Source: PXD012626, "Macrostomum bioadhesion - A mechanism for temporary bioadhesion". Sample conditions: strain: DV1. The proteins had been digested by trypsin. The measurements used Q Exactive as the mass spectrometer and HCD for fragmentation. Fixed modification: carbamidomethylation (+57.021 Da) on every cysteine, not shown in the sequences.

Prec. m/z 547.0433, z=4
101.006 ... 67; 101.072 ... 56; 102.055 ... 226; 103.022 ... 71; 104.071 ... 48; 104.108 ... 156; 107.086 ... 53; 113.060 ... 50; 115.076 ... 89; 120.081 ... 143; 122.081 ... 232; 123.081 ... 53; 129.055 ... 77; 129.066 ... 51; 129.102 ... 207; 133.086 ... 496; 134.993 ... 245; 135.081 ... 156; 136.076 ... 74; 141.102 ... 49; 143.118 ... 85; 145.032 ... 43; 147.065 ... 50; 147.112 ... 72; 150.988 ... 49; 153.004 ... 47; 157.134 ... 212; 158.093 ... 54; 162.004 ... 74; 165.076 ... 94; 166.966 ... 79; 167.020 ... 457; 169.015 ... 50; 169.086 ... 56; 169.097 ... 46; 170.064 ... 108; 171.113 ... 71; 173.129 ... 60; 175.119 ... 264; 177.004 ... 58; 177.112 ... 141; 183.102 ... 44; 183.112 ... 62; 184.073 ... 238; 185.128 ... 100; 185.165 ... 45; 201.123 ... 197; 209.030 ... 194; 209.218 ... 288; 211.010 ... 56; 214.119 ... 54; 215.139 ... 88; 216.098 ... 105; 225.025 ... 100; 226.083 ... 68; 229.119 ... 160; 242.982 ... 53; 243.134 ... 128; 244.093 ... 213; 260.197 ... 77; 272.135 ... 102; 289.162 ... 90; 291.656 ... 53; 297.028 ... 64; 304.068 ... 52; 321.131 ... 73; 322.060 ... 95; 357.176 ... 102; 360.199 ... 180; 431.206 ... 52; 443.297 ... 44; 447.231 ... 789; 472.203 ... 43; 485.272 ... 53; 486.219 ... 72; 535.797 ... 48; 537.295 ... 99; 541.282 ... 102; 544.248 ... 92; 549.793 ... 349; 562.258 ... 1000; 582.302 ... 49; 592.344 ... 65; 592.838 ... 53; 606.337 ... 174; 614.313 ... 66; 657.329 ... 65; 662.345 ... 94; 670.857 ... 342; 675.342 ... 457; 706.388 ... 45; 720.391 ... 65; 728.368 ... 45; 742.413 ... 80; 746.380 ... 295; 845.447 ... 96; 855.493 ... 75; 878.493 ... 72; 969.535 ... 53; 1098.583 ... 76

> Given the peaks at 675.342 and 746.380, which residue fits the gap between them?
They sit 71.038 apart, and that matches alanine (A) (residue mass 71.037).

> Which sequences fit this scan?
KKLEQDINELEVALDSANR [high]

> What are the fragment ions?
y(1) +R 175.119; y(2) +N 289.162; y(3) +A 360.199; y(4) +S 447.231; y(5) +D 562.258; y(6) +L 675.342; y(7) +A 746.380; y(8) +V 845.447; b(2)(2+) +KK 129.102; b(6) 742.413; b(7) +I 855.493; b(8) +N 969.535; b(8)(2+) 485.272; b(9) +E 1098.583; b(9)(2+) 549.793; b(10)(2+) +L 606.337; b(11)(2+) +E 670.857; b(12)(2+) +V 720.391; y(1)-17 158.093; y(2)-17 272.135; y(5)-18 544.248; y(6)-18 657.329; y(7)-18 728.368; b(9)-17(2+) 541.282; b(11)-17(2+) 662.345; VA-28 internal 143.118; AL-28 internal 157.134; VA internal 171.113; AL internal 185.128; DI-28 internal 201.123; LE-28 internal 215.139; QD-28 internal 216.098; DI internal 229.119; LE internal 243.134; QD internal 244.093; QDI internal 357.176; DINE internal 472.203; LEQD internal 486.219; immonium Q 101.072; immonium E 102.055

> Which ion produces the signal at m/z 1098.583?
The peak at m/z 1098.583 is b(9): the first 9 residues (KKLEQDINE), charge 1+.

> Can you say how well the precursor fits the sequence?
We calculate m/z 547.0419, so the error is +2.5 ppm.

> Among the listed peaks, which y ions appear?
y1, y2, y3, y4, y5, y6, y7 and y8.

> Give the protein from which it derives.
Myosin heavy chain (BOX15_Mlig030327g1, A0A267EE99), residues 1613 to 1631 (not unique: other genes encoding it, 6).